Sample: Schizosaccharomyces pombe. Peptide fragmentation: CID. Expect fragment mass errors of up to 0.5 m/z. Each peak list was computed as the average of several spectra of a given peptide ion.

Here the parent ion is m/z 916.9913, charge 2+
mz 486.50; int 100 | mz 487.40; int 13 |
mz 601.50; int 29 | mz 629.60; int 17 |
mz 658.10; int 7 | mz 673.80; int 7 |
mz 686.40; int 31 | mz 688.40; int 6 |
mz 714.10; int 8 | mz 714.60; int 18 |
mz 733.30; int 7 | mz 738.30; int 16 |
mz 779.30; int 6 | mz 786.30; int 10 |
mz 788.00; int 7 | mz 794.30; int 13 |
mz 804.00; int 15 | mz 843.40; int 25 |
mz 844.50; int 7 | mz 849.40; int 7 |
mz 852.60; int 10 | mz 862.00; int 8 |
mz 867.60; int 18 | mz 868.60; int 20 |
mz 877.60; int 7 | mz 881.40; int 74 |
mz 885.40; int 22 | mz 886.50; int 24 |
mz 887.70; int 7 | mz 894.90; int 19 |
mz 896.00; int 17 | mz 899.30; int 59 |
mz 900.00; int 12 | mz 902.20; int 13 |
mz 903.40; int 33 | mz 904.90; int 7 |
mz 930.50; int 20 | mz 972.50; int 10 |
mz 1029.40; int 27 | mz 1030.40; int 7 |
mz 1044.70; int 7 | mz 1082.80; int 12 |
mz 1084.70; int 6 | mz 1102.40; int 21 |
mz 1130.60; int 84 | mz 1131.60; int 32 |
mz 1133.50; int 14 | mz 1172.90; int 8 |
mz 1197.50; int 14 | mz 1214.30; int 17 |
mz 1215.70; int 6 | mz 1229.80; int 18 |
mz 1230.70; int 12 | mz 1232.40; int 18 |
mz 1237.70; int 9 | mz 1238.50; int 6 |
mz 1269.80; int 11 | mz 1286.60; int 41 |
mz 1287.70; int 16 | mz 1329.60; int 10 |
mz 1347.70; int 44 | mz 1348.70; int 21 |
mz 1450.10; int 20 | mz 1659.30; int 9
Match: IGVNYGVTVSELDPITR (confident)
Modified residues: none
Theoretical neutral mass: 1831.9680 Da
Explained intensity: 54%
Bonds covered: 9 of 16
Species: Schizosaccharomyces pombe
Residues whose order the peaks leave open: I1-Y5, P14-R17
Ions assigned:
- y4, 486.50
- y4 isotope, 487.40
- y5, 601.50
- b7-NH3, 686.40
- y6, 714.60
- b8-H2O, 786.30
- y7, 843.40
- y7 isotope, 844.50
- b9-H2O, 885.40
- b9-NH3, 886.50
- b9, 903.40
- y8, 930.50
- b10-H2O, 972.50
- y9, 1029.40
- y9 isotope, 1030.40
- y10, 1130.60
- y10 isotope, 1131.60
- b12-NH3, 1215.70
- y11, 1229.80
- y11 isotope, 1230.70
- y12, 1286.60
- y12 isotope, 1287.70
- b13-H2O, 1329.60
- b13, 1347.70
- b13 isotope, 1348.70